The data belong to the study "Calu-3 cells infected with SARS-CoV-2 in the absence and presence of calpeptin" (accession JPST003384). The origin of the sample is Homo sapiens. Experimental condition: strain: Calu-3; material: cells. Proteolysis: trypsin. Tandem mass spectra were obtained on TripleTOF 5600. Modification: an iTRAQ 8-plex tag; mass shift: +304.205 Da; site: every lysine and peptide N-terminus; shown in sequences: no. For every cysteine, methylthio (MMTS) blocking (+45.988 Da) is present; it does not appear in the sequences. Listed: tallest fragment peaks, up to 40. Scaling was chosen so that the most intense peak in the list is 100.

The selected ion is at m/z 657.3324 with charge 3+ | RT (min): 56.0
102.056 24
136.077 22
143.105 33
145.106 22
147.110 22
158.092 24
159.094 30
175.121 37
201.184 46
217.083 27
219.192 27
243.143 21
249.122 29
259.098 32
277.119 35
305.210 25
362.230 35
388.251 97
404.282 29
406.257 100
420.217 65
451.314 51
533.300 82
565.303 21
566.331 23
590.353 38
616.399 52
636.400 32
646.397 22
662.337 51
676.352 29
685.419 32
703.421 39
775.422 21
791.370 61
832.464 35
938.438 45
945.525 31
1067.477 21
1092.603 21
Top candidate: TPLSEAEFEEIMNR (99%)
Modified residues: only the fixed ones | Chemical formula: C78[13C]7H136N21[15N]O29S | Calculated mass: 1968.9769 Da | Mass error: -0.8 ppm | Protein: Cleavage and polyadenylation specificity factor subunit 6 (CPSF6, Q16630) | Residues: 407-420 | Neutral mass: 1968.975 Da
Ion assignments:
* 102.056 = imm(E)
* 158.092 = y1-NH3
* 175.121 = y1
* 305.210 = tag ion
* 406.257 = b1
* 616.399 = b3
* 662.337 = y5
* 685.419 = b4-H2O
* 703.421 = b4
* 791.370 = y6
* 832.464 = b5
* 938.438 = y7
* 1067.477 = y8